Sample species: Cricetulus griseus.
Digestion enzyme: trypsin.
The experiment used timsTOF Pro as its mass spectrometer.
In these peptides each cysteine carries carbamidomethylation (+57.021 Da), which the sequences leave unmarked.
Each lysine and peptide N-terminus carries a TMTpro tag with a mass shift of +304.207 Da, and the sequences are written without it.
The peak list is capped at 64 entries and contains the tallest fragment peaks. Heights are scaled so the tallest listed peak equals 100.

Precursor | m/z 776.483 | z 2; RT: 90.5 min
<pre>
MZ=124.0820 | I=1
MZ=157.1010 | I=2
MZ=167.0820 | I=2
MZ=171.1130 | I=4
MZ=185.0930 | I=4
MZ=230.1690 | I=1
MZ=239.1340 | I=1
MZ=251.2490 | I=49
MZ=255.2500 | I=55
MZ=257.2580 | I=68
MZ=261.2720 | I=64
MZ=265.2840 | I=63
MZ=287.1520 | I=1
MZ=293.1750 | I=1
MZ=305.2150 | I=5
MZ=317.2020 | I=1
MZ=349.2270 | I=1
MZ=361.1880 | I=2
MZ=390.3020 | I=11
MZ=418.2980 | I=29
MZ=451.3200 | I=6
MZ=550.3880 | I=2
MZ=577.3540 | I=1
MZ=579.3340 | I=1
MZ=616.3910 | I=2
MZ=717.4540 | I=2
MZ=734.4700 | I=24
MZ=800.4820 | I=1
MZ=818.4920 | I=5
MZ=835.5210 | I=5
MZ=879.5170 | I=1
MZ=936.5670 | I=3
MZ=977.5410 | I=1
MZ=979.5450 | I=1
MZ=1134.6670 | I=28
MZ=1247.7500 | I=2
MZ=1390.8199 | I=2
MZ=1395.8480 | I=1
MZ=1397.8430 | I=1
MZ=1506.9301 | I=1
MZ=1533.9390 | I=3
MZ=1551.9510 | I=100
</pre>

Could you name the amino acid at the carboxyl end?
Lysine (K)

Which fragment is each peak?
mz,ion
451.3200,y1 +K
550.3880,y2 +V
734.4700,y4 +PS
835.5210,y5 +T
936.5670,y6 +T
1134.6670,y8 +PT
418.2980,b1 +I
818.4920,b5
800.4820,b5-18
390.3020,a1
1551.9510,parent
305.2150,whole tag

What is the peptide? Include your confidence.
IPTTTPSVK (high)

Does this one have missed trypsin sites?
It has none.

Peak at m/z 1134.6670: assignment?
Assignment for m/z 1134.6670: y8, i.e. the last 8 residues (PTTTPSVK), charge 1+.